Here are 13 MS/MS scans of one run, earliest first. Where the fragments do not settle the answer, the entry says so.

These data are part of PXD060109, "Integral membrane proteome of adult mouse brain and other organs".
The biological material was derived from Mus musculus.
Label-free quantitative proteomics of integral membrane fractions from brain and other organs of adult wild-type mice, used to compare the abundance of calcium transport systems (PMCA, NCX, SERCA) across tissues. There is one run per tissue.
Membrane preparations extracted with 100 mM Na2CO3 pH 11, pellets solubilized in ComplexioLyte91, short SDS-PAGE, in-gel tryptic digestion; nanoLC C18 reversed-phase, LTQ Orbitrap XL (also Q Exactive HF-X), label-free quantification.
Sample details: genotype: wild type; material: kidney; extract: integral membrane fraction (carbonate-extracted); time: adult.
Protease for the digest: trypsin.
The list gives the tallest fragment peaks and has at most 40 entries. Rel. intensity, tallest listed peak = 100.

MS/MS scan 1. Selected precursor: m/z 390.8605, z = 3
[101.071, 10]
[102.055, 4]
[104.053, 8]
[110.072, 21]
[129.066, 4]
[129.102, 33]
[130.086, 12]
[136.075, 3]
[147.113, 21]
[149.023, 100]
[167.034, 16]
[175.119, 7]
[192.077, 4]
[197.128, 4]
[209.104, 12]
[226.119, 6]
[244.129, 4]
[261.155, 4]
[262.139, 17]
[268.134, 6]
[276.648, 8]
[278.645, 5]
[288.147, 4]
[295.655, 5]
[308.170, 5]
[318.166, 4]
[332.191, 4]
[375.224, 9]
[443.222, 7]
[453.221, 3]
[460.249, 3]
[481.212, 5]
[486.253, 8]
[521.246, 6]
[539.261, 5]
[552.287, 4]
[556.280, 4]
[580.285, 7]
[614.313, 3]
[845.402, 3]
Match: GTH[Carbamidomethyl]QVMQANK
Confidence in the match: 45%
Other contenders: [Carbamidomethyl]-GTHQVMQANK (prob. 25%)
The fragments leave the site open.
Peak assignments for the first candidate: Q immonium = 101.07; M immonium = 104.05; H immonium = 110.07; y1-H2O+ = 129.10; y1-NH3+ = 130.09; y1+ = 147.11; y2-NH3+ = 244.13; y2+ = 261.16; y3+ = 332.19; y4-NH3+ = 443.22; a4+ = 453.22; y4+ = 460.25; b4+ = 481.21; a5+ = 552.29; b5+ = 580.29

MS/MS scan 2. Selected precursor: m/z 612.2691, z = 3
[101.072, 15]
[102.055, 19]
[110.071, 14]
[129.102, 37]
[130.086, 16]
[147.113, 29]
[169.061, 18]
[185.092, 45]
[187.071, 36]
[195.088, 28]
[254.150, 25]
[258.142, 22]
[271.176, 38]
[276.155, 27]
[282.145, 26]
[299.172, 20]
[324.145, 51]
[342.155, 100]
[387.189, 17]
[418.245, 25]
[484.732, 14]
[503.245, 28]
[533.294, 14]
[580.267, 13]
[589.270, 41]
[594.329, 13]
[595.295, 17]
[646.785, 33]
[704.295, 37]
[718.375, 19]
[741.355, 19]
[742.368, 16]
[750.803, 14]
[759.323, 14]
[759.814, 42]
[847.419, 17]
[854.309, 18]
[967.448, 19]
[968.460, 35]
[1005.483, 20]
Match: EGLQDN[Deamidated]GDGTENAKEEK
Confidence in the match: 99%
Other contenders: none
Cleavages seen: 10 of 16 | Residues whose order the peaks leave open: E1-G2, L3-Q4, G7-D8, G9-T10, N12-A13, K14-E15
Peak assignments: Q immonium = 101.07; a1+ = 102.06; y1-H2O+ = 129.10; y1-NH3+ = 130.09; y1+ = 147.11; b2-H2O+ = 169.06; b2+ = 187.07; y2-H2O+ = 258.14; y2+ = 276.16; b3-H2O+ = 282.15; internal GLQ = 299.17; y3-H2O+ = 387.19; y9++ = 503.25; y4+ = 533.29; y11-H2O++ = 580.27; y11++ = 589.27; y12++ = 646.79; y13++ = 704.30; y6+ = 718.38; y14-H2O++ = 759.32; y14-NH3++ = 759.81; y7+ = 847.42; y9+ = 1005.48

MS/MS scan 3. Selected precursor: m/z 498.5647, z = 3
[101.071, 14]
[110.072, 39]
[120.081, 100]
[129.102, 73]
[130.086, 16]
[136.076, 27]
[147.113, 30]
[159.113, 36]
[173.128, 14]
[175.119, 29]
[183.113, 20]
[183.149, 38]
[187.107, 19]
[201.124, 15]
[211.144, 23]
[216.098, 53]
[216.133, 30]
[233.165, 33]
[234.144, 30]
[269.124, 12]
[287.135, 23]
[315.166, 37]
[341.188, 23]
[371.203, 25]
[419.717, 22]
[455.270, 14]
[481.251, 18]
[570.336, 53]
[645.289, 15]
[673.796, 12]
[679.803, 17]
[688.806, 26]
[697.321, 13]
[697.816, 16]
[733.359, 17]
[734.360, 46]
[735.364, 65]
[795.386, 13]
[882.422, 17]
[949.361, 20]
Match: VSQVLSGPESDHSK, carrying an aluminium ion in place of three protons (+23.958 Da) at an undetermined site
Confidence in the match: 90%
Other contenders: none
Protein's organism: Mus musculus
Peak assignments: Q immonium = 101.07; H immonium = 110.07; y1-H2O+ = 129.10; y1-NH3+ = 130.09; y1+ = 147.11; a2+ = 159.11; b2+ = 187.11; y2-H2O+ = 216.13; y2+ = 234.14; y5++ = 287.14; b3+ = 315.17; y3+ = 371.20; y12-H2O++ = 645.29; y13-H2O++ = 688.81; y9-H2O+ = 949.36

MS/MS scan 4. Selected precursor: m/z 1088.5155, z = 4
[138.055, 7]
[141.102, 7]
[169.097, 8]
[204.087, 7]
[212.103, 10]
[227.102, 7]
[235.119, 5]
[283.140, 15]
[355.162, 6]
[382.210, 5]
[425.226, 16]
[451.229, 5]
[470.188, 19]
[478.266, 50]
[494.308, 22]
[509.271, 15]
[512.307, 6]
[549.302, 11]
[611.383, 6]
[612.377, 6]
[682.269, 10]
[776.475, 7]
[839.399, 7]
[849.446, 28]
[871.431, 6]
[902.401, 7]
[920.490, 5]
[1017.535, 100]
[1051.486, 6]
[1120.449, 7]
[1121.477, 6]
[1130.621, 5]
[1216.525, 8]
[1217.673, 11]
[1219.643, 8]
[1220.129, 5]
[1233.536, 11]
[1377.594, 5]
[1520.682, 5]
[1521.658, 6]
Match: TNN[Deamidated]GFVQNEDIPEQDPDPGSRDTPQPNAVSIPAPEEPHLK
Confidence in the match: 35%
Other contenders: TN[Deamidated]NGFVQNEDIPEQDPDPGSRDTPQPNAVSIPAPEEPHLK (prob. 10%); TNNGFVQN[Deamidated]EDIPEQDPDPGSRDTPQPNAVSIPAPEEPHLK (prob. 5%)
The fragments leave the site open.
Peak assignments for the first candidate: internal PA-CO = 141.10; internal PA = 169.10; internal PN = 212.10; internal PE = 227.10; internal PH = 235.12; internal PNA = 283.14; internal PEQ = 355.16; internal PNAV = 382.21; y7++ = 425.23; internal PEQD = 470.19; y4+ = 494.31; y9++ = 509.27; internal PEQDPD = 682.27; y7+ = 849.45; y8+ = 920.49; y9+ = 1017.54; b10+ = 1120.45; y10+ = 1130.62; b11+ = 1233.54

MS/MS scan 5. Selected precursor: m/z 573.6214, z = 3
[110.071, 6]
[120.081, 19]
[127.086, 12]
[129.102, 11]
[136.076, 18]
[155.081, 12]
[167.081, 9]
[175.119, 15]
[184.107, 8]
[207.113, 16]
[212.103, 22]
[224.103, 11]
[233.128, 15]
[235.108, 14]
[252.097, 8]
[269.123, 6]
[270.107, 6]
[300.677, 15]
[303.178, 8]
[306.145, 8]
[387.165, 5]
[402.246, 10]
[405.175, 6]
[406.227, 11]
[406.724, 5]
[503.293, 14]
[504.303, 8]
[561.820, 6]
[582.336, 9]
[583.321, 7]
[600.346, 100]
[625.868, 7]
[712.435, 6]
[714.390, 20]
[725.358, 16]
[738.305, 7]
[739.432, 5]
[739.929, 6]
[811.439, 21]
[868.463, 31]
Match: N[Deamidated]GPYSFALGPNPTVQR
Confidence in the match: 95%
Other contenders: none
Cleavages seen: 10 of 15 | Protein's organism: Mus musculus | Residues whose order the peaks leave open: N1-P3, Y4-A7
Peak assignments: F immonium = 120.08; internal GP-CO = 127.09; Y immonium = 136.08; internal GP = 155.08; y1+ = 175.12; internal PN-CO = 184.11; internal SF-CO = 207.11; internal PN = 212.10; internal SF = 235.11; b3-H2O+ = 252.10; internal GPN = 269.12; b3+ = 270.11; y5++ = 300.68; y2+ = 303.18; internal SFA = 306.15; y3+ = 402.25; internal GPYS = 405.18; y7++ = 406.23; y4+ = 503.29; y5-H2O+ = 582.34; y5-NH3+ = 583.32; y5+ = 600.35; y6+ = 714.39; b7+ = 738.31; y7+ = 811.44; y8+ = 868.46

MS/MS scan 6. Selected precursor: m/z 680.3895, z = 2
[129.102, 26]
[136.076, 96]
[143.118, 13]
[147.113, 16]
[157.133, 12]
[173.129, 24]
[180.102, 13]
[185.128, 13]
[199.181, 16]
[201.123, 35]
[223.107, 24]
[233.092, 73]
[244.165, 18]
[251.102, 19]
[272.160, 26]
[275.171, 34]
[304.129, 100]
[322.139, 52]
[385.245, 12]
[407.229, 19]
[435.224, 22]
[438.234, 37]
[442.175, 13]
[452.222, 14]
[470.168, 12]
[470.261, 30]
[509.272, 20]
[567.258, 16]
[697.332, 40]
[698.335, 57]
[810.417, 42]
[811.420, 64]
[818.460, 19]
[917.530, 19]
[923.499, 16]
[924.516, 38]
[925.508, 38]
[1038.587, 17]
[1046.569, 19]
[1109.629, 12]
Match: LSIEVLQ[Deamidated]TSLQK
Confidence in the match: 70%
Other contenders: none
Peak assignments: y1-H2O+ = 129.10; y1+ = 147.11; a2+ = 173.13; b2+ = 201.12; y2+ = 275.17; y7+ = 818.46; y8+ = 917.53; y9+ = 1046.57

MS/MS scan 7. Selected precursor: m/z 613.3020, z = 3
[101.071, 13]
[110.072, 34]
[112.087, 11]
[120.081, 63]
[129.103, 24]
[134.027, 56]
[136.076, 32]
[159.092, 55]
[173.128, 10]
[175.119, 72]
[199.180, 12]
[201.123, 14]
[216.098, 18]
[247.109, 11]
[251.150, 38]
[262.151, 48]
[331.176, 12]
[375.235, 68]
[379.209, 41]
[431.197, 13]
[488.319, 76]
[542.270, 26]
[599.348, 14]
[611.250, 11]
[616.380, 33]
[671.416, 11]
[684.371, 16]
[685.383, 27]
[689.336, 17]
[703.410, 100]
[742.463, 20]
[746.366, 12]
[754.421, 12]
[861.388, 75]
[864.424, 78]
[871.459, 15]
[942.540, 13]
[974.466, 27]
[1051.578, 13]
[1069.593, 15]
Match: IHQYFGDLC[Carbamidomethyl]SQ[Deamidated]LLSR
Confidence in the match: 45%
Other contenders: IHQYFGDLC[Carbamidomethyl]SQLLSR via the M+1 peak (prob. 20%)
Deamidation and a 13C precursor both add about 1 Da.
Peak assignments for the first candidate: Q immonium = 101.07; H immonium = 110.07; R-NH3 immonium = 112.09; F immonium = 120.08; Y immonium = 136.08; internal LS-CO = 173.13; y1+ = 175.12; internal LS = 201.12; b2+ = 251.15; y2+ = 262.15; y3+ = 375.24; b3+ = 379.21; b7++ = 431.20; y4+ = 488.32; b4+ = 542.27; y5-H2O+ = 599.35; b5+ = 689.34; b6+ = 746.37; b7+ = 861.39; y7+ = 864.42; b8+ = 974.47

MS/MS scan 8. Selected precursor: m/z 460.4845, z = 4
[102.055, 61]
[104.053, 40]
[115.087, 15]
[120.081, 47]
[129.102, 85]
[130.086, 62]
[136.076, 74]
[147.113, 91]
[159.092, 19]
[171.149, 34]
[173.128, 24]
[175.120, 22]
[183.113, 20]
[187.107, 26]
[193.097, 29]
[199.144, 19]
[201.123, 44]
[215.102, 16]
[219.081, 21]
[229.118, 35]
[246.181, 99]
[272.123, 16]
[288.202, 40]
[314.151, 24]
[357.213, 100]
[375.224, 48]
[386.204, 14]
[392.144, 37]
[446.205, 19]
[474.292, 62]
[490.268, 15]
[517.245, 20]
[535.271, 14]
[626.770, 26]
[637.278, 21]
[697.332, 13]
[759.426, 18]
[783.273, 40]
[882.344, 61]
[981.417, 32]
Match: MSINAEDVVVGDLVEVK + a sodium ion in place of a proton (+21.982 Da) (site open)
Confidence in the match: 90%
Other contenders: none
Protein's organism: Mus musculus
Peak assignments: E immonium = 102.06; M immonium = 104.05; y1-H2O+ = 129.10; y1-NH3+ = 130.09; y1+ = 147.11; internal VV-CO = 171.15; internal SI-CO = 173.13; internal SI-H2O = 183.11; internal VV = 199.14; internal SI = 201.12; b2+ = 219.08; internal DL = 229.12; y2+ = 246.18; internal VGD = 272.12; b3-H2O+ = 314.15; y3-H2O+ = 357.21; y3+ = 375.22; internal SINA = 386.20; b4+ = 446.21; y4+ = 474.29; b5+ = 517.25; y7+ = 759.43; b9+ = 981.42

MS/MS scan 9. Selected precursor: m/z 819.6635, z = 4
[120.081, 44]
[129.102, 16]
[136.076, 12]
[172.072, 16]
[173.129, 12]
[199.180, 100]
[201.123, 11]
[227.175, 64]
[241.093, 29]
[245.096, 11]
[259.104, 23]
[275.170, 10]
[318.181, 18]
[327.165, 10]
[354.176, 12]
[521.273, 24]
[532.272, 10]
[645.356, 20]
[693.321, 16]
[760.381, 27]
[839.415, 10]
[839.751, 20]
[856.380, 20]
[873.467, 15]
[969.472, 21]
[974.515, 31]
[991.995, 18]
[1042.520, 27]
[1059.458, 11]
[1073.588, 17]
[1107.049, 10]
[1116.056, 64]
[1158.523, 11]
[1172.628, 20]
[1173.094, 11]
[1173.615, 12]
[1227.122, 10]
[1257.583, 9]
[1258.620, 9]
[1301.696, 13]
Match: GNSIFGLAPM[Oxidation]VSDTDKKPFTAILYGN[Deamidated]GPGYK
Confidence in the match: 35%
Other contenders: GNSIFGLAPMVSDTDKKP[Oxidation]FTAILYGN[Deamidated]GPGYK (prob. 10%); GNSIFGLAP[Oxidation]MVSDTDKKPFTAILYGN[Deamidated]GPGYK (prob. 10%)
The fragments leave the site open.
Peak assignments for the first candidate: F immonium = 120.08; y1-H2O+ = 129.10; Y immonium = 136.08; b2+ = 172.07; b3-H2O+ = 241.09; b3+ = 259.10; internal IFG = 318.18; b4-H2O+ = 354.18; y5+ = 521.27; y7+ = 693.32; y23+++ = 839.42; y23+++ M+1 = 839.75; y8+ = 856.38; y9+ = 969.47; y23++ = 1258.62

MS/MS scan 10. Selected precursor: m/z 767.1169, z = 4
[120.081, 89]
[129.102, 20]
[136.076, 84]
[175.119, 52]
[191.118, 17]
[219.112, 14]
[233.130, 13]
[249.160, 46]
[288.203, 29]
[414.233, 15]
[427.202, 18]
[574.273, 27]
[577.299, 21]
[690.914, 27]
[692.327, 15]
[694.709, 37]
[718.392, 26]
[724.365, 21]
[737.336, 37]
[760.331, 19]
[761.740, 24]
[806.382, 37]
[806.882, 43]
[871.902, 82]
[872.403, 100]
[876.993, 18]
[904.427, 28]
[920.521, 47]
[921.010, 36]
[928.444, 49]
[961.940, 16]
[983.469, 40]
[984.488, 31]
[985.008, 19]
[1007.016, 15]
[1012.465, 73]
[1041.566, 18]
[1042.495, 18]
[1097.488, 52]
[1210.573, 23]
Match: KGDIYFNSGDLLMIDREN[Deamidated]FVYFHDR
Confidence in the match: 95%
Other contenders: none
Cleavages seen: 15 of 24 | Protein's organism: Mus musculus | Residues whose order the peaks leave open: K1-I4, N7-G9, I14-D15, R16-E17, F19-V20, H23-D24
Peak assignments: F immonium = 120.08; Y immonium = 136.08; y1+ = 175.12; b4+ = 414.23; y3+ = 427.20; y4+ = 574.27; b5+ = 577.30; y10++ = 692.33; b6+ = 724.37; y5+ = 737.34; y12++ = 806.38; y12++ M+1 = 806.88; y13++ = 871.90; y13++ M+1 = 872.40; y14++ = 928.44; y7+ = 983.47; b17++ = 984.49; y16++ = 1042.50; b10+ = 1097.49; b11+ = 1210.57

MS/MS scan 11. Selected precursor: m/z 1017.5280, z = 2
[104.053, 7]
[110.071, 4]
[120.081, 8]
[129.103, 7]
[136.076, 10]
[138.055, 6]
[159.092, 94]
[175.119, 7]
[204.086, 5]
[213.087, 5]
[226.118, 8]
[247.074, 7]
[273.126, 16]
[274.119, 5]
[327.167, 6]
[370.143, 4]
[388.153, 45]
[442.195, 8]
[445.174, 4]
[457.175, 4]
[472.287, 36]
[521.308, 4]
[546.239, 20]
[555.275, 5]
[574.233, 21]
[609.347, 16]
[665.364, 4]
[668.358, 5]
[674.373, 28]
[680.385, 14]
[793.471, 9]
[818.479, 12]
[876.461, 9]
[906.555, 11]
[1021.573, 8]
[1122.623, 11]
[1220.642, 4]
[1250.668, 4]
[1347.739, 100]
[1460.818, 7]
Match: [Formyl]-IMDWLPQTDLLAHPSIR
Confidence in the match: 85%
Other contenders: none
Cleavages seen: 12 of 16 | Protein's organism: Mus musculus | Residues whose order the peaks leave open: I1-M2, P6-Q7, P14-I16
Peak assignments: M immonium = 104.05; H immonium = 110.07; W immonium = 159.09; y1+ = 175.12; internal PQ = 226.12; internal MD = 247.07; b2+ = 273.13; internal PQT = 327.17; b3-H2O+ = 370.14; b3+ = 388.15; internal PQTD = 442.20; y4+ = 472.29; a4+ = 546.24; internal PQTDL = 555.28; b4+ = 574.23; y5+ = 609.35; y12-H2O++ = 665.36; internal PQTDLL = 668.36; y12++ = 674.37; y6+ = 680.39; y7+ = 793.47; y8+ = 906.56; y9+ = 1021.57; y10+ = 1122.62; y12+ = 1347.74; y13+ = 1460.82

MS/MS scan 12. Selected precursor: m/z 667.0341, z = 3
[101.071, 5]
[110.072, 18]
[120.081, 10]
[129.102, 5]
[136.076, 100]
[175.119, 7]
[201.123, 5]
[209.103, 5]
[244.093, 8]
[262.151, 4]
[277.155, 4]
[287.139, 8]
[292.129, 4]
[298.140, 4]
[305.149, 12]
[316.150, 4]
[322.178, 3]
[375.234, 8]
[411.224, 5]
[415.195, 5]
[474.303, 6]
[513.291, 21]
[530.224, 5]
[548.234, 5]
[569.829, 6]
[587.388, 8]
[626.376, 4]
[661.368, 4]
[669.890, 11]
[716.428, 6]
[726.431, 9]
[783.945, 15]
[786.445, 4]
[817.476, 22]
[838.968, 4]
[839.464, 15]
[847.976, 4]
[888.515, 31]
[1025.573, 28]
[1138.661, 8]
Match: [Formyl]-LYQDLSLLHATELVLSR
Confidence in the match: 65%
Other contenders: none
Peak assignments: Q immonium = 101.07; H immonium = 110.07; Y immonium = 136.08; y1+ = 175.12; internal LS = 201.12; internal HA = 209.10; internal QD = 244.09; y2+ = 262.15; a2+ = 277.16; b2-H2O+ = 287.14; internal YQ = 292.13; internal DLS-H2O = 298.14; b2+ = 305.15; internal DLS = 316.15; y3+ = 375.23; b3-H2O+ = 415.20; y4+ = 474.30; y9++ = 513.29; b4-H2O+ = 530.22; b4+ = 548.23; y10++ = 569.83; y5+ = 587.39; y11++ = 626.38; y12++ = 669.89; y6+ = 716.43; y13++ = 726.43; y14++ = 783.95; y7+ = 817.48; y15-H2O++ = 838.97; y15-NH3++ = 839.46; y15++ = 847.98; y8+ = 888.52; y9+ = 1025.57; y10+ = 1138.66

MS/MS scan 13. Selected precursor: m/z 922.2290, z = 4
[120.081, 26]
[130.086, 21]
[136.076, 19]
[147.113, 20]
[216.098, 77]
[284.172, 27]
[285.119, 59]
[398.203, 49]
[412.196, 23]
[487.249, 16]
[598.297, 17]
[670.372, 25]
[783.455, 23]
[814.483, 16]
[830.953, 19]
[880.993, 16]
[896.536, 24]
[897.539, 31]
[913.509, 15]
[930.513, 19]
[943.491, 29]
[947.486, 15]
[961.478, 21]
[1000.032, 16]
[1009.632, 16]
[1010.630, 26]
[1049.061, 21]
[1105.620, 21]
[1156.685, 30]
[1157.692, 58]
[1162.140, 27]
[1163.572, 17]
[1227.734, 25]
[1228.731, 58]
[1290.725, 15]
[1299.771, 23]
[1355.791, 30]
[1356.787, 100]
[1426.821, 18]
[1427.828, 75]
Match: TTPVIDGHNDLPWQLLNLFNNQLLRPDADLN[Deamidated]K
Confidence in the match: 20%
Other contenders: TTPVIDGHNDLPWQLLN[Deamidated]LFNNQLLRPDADLNK (prob. 10%); TTPVIDGHNDLPWQLLNLFNN[Deamidated]QLLRPDADLNK (prob. 10%); TTPVIDGHNDLPWQLLNLFN[Deamidated]NQLLRPDADLNK (prob. 10%)
The fragments leave the site open.
Peak assignments for the first candidate: F immonium = 120.08; y1-NH3+ = 130.09; y1+ = 147.11; y16++ = 943.49; y17++ = 1000.03; b11+ = 1163.57